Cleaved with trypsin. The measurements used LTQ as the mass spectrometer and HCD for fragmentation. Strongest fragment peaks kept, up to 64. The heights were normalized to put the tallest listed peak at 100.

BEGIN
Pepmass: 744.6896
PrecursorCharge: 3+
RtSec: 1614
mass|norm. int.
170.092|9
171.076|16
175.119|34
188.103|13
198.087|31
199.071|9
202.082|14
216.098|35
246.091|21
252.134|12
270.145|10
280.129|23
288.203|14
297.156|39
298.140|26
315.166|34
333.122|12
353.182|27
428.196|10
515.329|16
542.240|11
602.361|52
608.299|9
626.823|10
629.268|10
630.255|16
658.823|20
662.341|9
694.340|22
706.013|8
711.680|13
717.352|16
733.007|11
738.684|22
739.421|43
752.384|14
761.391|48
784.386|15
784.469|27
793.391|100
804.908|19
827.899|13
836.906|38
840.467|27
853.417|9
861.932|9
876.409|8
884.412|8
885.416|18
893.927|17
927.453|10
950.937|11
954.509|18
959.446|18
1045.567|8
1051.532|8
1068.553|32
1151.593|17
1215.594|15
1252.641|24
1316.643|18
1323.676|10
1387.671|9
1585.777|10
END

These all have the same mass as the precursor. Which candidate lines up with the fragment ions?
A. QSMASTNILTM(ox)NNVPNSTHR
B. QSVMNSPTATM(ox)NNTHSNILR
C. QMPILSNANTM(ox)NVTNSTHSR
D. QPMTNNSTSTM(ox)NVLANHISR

QSVMNSPTATM(ox)NNTHSNILR, candidate B. The b and y ion matches total 2 for A, 21 for B, 1 for C and 1 for D.

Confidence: 99%
Fragment matches: 175.119 = y1, 188.103 = a2, 198.087 = b2-H2O, 199.071 = b2-NH3, 202.082 = int. NS, 216.098 = b2, 246.091 = int. MN, 252.134 = int. PTA-H2O, 270.145 = int. PTA, 288.203 = y2, 297.156 = b3-H2O, 298.140 = b3-NH3, 315.166 = b3, 333.122 = int. MNS, 428.196 = b4-H2O, 515.329 = y4, 542.240 = b5-H2O, 602.361 = y5, 608.299 = y10(2+), 626.823 = y11-CH4SO(2+), 629.268 = b6-H2O, 630.255 = b6-NH3, 658.823 = y11(2+), 662.341 = y12-CH4SO(2+), 694.340 = y12(2+), 738.684 = p-H2O(3+), 739.421 = y6, 761.391 = y14-CH4SO(2+), 784.386 = y14-H2O(2+), 793.391 = y14(2+), 804.908 = y15-CH4SO(2+), 827.899 = y15-H2O(2+), 836.906 = y15(2+), 840.467 = y7, 861.932 = y16-CH4SO(2+), 885.416 = y16-NH3(2+), 893.927 = y16(2+), 927.453 = y17-CH4SO(2+), 950.937 = y17-NH3(2+), 954.509 = y8, 959.446 = y17(2+), 1051.532 = y9-NH3, 1068.553 = y9, 1151.593 = y10-CH4SO, 1215.594 = y10, 1252.641 = y11-CH4SO, 1316.643 = y11, 1323.676 = y12-CH4SO, 1387.671 = y12, 1585.777 = y14